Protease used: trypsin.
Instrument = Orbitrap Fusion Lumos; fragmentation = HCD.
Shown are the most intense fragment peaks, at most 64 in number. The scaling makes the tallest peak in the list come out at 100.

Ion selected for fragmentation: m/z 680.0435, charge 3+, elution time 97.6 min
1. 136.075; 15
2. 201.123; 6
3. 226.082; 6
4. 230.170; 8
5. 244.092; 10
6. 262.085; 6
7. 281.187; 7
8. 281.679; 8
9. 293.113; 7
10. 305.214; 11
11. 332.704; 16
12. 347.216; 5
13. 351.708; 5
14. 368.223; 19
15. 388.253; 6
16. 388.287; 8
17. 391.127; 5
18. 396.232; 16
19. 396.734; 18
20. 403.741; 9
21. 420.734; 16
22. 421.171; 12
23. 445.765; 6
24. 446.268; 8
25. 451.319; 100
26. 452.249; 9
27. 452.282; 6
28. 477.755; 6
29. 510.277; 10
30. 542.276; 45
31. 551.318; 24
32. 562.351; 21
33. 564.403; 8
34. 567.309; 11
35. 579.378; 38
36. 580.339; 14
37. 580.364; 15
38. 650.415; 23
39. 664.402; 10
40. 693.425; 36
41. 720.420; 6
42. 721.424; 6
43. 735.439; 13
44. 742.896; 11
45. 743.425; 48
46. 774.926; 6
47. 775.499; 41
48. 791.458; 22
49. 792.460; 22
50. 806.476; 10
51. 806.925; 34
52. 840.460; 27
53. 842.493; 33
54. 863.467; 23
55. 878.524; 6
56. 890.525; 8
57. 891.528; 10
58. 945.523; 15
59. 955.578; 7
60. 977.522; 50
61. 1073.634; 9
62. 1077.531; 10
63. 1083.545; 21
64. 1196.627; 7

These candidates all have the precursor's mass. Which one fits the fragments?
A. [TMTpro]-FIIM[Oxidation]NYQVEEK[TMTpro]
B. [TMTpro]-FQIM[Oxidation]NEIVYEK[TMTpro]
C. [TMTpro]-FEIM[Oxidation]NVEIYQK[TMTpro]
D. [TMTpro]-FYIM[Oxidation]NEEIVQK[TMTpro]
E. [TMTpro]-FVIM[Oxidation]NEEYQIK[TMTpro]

The peptide is [TMTpro]-FQIM[Oxidation]NEIVYEK[TMTpro] (B). A count of matched b and y ions gives 3 for A, 11 for B, 3 for C, 3 for D and 3 for E.

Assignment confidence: high
Labelled peaks: 451.319 = y1, 743.425 = y3, 693.425 = b3, 842.493 = y4, 840.460 = b4, 1083.545 = b6, 562.351 = y2-H2O, 580.364 = y2, 136.075 = imm(Y), 580.339 = b2, 305.214 = intact tag, 281.679 = y2-H2O^2, 1196.627 = b7, 955.578 = y5, 452.282 = b1, 391.127 = M[Oxidation]NE internal